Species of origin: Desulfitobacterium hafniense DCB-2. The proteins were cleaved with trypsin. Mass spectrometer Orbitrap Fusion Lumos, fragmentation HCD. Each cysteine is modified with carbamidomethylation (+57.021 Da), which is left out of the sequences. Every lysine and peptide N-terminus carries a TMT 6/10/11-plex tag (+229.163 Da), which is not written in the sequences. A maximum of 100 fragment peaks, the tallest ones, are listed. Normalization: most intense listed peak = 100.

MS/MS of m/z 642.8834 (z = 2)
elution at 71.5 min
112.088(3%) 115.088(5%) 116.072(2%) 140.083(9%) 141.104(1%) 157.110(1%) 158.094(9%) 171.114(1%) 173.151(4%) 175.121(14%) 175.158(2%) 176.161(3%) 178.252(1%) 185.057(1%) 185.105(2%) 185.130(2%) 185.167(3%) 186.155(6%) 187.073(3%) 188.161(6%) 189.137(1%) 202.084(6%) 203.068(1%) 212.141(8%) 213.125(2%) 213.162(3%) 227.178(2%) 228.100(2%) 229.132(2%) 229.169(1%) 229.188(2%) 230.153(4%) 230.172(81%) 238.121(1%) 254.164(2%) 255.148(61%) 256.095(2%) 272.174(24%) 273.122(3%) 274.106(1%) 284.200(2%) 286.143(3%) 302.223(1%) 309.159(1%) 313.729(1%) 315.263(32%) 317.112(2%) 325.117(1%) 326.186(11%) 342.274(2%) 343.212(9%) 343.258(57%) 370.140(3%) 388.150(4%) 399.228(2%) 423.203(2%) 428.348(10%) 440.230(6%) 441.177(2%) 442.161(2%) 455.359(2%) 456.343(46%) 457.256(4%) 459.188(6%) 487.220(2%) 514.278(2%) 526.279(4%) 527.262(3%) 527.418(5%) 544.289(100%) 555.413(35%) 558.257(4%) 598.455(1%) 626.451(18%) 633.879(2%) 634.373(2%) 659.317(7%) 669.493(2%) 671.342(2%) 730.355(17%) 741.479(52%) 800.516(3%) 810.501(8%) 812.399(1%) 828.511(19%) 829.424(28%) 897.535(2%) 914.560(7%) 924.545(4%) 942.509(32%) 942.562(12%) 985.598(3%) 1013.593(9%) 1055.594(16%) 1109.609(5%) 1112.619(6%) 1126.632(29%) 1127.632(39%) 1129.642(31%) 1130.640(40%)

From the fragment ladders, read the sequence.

The precursor is at m/z 642.8834, its charge is 2+, and its neutral mass is 1283.752 Da.

y ladder from the C-terminus, baseline water + proton = 19.018:
y1 175.121: +156.103 = R
y2 272.174: +97.053 = P
y3 343.212: +71.038 = A
y4 457.256: +114.044 = N
y5 544.289: +87.033 = S
y6 659.317: +115.028 = D
y7 730.355: +71.038 = A
y8 829.424: +99.069 = V
y9 942.509: +113.085 = L/I
The last y ion falls 342.25 short of MH+, which corresponds to L/I with the terminal +229.16

b ladder as read from the N-terminus, with a proton (1.007) as the base:
b1 343.258: +342.251 = L/I with the terminal +229.16
b2 456.343: +113.085 = L/I
b3 555.413: +99.070 = V
b4 626.451: +71.038 = A
b5 741.479: +115.028 = D
b6 828.511: +87.032 = S
b7 942.562: +114.051 = N
b8 1013.593: +71.031 = A
Interval from the last b ion to the full peptide (MH+ less H2O): 253.16 = a gap consistent with P + R

For the matched peptide, LIVADSNAPR, the calculated mass is 1283.740 Da. Telling L from I takes more than these masses.

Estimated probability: 99%
Matched peaks:
| m/z | ion |
|---|---|
| 112.088 | immonium R-NH3 |
| 157.110 | y1-H2O |
| 158.094 | y1-NH3 |
| 171.114 | internal VA |
| 175.121 | y1 |
| 185.057 | internal DS-H2O |
| 185.167 | internal IV-CO |
| 187.073 | internal AD |
| 202.084 | internal SN |
| 203.068 | internal DS |
| 213.162 | internal IV |
| 230.172 | intact tag |
| 254.164 | y2-H2O |
| 255.148 | y2-NH3 |
| 256.095 | internal ADS-H2O |
| 272.174 | y2 |
| 273.122 | internal SNA |
| 274.106 | internal ADS |
| 284.200 | internal IVA |
| 286.143 | internal VAD |
| 315.263 | a1 |
| 317.112 | internal DSN |
| 326.186 | y3-NH3 |
| 343.212 | y3 |
| 343.258 | b1 |
| 388.150 | internal ADSN |
| 399.228 | internal IVAD |
| 428.348 | a2 |
| 440.230 | y4-NH3 |
| 456.343 | b2 |
| 457.256 | y4 |
| 526.279 | y5-H2O |
| 527.262 | y5-NH3 |
| 527.418 | a3 |
| 544.289 | y5 |
| 555.413 | b3 |
| 598.455 | a4 |
| 626.451 | b4 |
| 633.879 | p-H2O++ |
| 634.373 | p-NH3++ |
| 659.317 | y6 |
| 730.355 | y7 |
| 741.479 | b5 |
| 800.516 | a6 |
| 810.501 | b6-H2O |
| 812.399 | y8-NH3 |
| 828.511 | b6 |
| 829.424 | y8 |
| 914.560 | a7 |
| 924.545 | b7-H2O |
| 942.509 | y9 |
| 942.562 | b7 |
| 985.598 | a8 |
| 1013.593 | b8 |